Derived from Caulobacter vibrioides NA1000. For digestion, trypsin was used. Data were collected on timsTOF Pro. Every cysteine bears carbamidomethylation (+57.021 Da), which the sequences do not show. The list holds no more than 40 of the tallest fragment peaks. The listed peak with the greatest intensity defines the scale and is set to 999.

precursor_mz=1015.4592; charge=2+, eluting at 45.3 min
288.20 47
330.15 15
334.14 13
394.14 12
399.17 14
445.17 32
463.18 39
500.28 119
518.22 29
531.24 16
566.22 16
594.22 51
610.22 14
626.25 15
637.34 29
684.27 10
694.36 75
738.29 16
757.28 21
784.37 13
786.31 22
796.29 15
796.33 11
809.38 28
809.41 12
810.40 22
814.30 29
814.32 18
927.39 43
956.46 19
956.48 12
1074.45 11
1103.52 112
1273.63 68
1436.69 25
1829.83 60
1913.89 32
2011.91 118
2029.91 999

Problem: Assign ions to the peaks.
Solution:
y2	288.20
b3-H2O	330.15
AFD internal	334.14
FDM internal	394.14
b4-H2O	445.17
b4	463.18
y4	500.28
a5	566.22
b5	594.22
y5	637.34
y6	694.36
b6	757.28
y13++	784.37
a7	786.31
b7-H2O	796.29
y7	809.38
b7	814.30
b8	927.39
y8	956.46
b9	1074.45
y9	1103.52
y11	1273.63
y12	1436.69
y15	1829.83
precursor	2029.91

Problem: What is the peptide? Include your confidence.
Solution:
1. EAFDMYGIFFDGHPDLR (99%)

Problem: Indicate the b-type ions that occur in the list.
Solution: b4, b5, b6, b7, b8 and b9.

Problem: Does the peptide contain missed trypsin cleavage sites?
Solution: There are none.